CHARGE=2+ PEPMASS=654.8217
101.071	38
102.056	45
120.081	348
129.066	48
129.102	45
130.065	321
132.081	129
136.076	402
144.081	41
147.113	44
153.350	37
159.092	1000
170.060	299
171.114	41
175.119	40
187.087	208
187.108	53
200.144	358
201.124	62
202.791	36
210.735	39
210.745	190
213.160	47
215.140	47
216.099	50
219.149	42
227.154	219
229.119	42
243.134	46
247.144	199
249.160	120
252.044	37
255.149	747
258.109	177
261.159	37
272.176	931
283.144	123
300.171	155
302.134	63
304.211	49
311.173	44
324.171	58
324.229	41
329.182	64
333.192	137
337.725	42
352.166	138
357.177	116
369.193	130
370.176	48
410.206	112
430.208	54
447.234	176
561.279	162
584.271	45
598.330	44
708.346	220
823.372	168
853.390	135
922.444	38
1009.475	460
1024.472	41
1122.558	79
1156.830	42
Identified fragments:
mz,ion
120.081,F immonium
129.102,y1-H2O
147.113,y1
159.092,W immonium
187.108,internal-SV
201.124,internal-LS
272.176,a2
300.171,b2
302.134,internal-SVD
333.192,y2
369.193,b3-H2O
430.208,y3-NH3
447.234,y3
561.279,y4
708.346,y5
823.372,y6
922.444,y7
1009.475,y8
1122.558,y9
Peptide call: WLSVDFNNWK
How sure: confident, 99%
Elemental formula: C63H85N15O16 | Calculated monoisotopic mass: 1307.6299 Da | Precursor error: -0.8 ppm | Share of listed intensity explained: 45% | Backbone bonds with an ion: 9 of 9 | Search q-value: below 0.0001 | Protein's organism: Homo sapiens | Measured neutral mass: 1307.629 Da | Cleavage: one end was not made by the enzyme | Order not shown by the fragments: none

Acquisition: The sample analysed here came from Homo sapiens. Experimental condition: material: brain microvessels; extract: tryptic peptides (FASP). Proteins were subjected to digestion with trypsin. Run on Q Exactive HF, fragmented with HCD.